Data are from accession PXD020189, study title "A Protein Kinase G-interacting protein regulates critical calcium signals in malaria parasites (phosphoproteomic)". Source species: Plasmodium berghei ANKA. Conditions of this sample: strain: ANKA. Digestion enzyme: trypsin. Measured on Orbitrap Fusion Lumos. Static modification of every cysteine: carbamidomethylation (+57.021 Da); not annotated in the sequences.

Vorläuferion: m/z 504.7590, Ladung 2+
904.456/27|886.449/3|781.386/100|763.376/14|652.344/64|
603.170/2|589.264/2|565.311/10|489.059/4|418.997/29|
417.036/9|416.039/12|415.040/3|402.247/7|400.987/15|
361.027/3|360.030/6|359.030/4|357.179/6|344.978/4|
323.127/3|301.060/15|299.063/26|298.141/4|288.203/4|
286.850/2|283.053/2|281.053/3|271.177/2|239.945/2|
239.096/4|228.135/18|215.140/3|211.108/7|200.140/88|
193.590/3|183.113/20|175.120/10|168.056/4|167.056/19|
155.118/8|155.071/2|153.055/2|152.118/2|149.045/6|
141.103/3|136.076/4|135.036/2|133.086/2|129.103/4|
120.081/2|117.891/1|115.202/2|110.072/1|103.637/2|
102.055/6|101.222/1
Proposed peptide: NLESYNIR [near certain, 99%]
Modified residues: none | Calculated mass: 1007.5036 Da | Matched intensity: 56% | Cleavages seen: 6 of 7 | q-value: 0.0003 | Source protein: Kinesin, putative (PBANKA_1458800, A0A509AVN2) | Protein's organism: Plasmodium berghei | Measured neutral mass: 1007.503 Da | Order taken from the database: N1-L2
Peak identities:
102.055,E immonium
136.076,Y immonium
175.120,y1
200.140,a2
211.108,b2-NH3
228.135,b2
271.177,y2-NH3
288.203,y2
357.179,b3
402.247,y3
565.311,y4
589.264,b5-H2O
652.344,y5
763.376,y6-H2O
781.386,y6